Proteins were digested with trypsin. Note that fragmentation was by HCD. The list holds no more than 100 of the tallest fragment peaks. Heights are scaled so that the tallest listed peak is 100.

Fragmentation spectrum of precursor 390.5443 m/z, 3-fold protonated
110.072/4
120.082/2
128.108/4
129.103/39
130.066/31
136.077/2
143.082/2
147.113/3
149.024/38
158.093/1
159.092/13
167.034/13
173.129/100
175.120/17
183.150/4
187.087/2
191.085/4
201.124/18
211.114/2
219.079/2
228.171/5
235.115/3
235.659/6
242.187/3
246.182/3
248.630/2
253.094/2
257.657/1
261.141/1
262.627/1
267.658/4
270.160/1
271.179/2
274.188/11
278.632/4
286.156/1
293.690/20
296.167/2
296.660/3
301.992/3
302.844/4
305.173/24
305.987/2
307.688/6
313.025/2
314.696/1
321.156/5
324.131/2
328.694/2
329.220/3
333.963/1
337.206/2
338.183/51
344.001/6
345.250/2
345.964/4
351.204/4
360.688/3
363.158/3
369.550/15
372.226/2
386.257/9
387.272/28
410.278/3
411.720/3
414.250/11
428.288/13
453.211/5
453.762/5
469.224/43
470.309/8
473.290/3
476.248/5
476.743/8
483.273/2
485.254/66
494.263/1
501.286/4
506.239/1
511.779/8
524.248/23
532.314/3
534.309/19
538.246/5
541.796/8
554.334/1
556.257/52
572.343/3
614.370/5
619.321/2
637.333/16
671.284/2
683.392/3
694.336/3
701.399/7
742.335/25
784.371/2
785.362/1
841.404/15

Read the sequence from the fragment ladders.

The precursor sits at m/z 390.5443 with charge 3+, so the neutral mass is 1168.611 Da.

The y series is read from the C-terminus and starts from water plus a proton (19.018):
y1 175.120: +156.102 = R
y2 338.183: +163.063 = Y
y3 469.224: +131.041 = M
y4 556.257: +87.033 = S
y5 742.335: +186.078 = W
y6 841.404: +99.069 = V
Taking the last y ion from MH+ leaves 328.21 = a stretch that the mass alone does not identify

b ladder, starting at 1.007 for a proton, read from the N-terminus:
b2 201.124: +200.117 = possibly L/I + S, or T + V (order not shown)
b3 329.220: +128.096 = K
b4 428.288: +99.068 = V
b5 614.370: +186.082 = W
b6 701.399: +87.029 = S
From the end of the b ladder to the whole peptide (MH+, less water): 450.21 = a stretch that the mass alone does not identify

Result: [200.117]KVWSMYR, incomplete where a mass is shown.

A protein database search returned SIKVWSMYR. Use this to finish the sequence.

SI accounts for the 200.117 gap (calc. 200.116).
Total: 1168.606 Da calculated, 1168.611 Da from the precursor.

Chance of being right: 99%
Peak identities: 175.120 is y1 +R, 338.183 is y2 +Y, 469.224 is y3 +M, 235.115 is y3++, 556.257 is y4 +S, 278.632 is y4++, 742.335 is y5 +W, 841.404 is y6 +V, 485.254 is y7++ +K, 541.796 is y8++ +I, 201.124 is b2 +SI, 329.220 is b3 +K, 428.288 is b4 +V, 614.370 is b5 +W, 307.688 is b5++, 701.399 is b6 +S, 351.204 is b6++, 158.093 is y1-NH3, 321.156 is y2-NH3, 538.246 is y4-H2O, 363.158 is y5-NH3++, 476.248 is y7-H2O++, 476.743 is y7-NH3++, 410.278 is b4-H2O, 683.392 is b6-H2O, 173.129 is a2, 191.085 is SM-CO internal, 219.079 is SM internal, 228.171 is KV internal, 242.187 is IK internal, 286.156 is VW internal, 414.250 is KVW internal, 501.286 is KVWS internal, 136.077 is Y immonium, 159.092 is W immonium